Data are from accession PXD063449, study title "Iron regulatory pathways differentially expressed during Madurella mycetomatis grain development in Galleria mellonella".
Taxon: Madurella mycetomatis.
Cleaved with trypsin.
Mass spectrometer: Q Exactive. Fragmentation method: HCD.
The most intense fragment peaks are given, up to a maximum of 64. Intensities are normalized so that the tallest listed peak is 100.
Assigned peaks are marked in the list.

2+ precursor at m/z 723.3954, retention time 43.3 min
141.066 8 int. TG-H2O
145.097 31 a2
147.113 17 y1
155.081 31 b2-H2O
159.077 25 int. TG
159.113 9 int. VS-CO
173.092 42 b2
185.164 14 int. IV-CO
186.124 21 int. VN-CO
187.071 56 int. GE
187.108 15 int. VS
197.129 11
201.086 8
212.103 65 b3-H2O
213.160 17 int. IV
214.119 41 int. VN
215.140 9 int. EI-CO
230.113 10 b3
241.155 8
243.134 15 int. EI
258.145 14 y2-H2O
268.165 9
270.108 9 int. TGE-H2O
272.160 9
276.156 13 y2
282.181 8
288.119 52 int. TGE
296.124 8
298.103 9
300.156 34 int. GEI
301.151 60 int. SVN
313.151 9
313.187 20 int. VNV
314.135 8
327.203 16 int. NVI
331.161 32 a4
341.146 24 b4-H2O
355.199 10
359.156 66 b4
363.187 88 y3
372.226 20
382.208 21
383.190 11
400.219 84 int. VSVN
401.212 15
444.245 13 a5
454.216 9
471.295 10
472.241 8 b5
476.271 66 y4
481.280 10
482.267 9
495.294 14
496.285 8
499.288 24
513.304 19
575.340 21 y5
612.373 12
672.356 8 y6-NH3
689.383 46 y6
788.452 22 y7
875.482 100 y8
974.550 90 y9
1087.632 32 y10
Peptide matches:
#1 ATGEIVSVNVISEK [high]
Molecular formula: C62H108N16O23 | Calculated monoisotopic mass: 1444.7773 Da | Cleavages seen: 12 of 13 | Source protein: 60S ribosomal protein L20 (MMYC01_200663, A0A175WJ80) | Position in protein: 55-68 | Measured neutral mass: 1444.776 Da | Residues the ladder does not order: A1-T2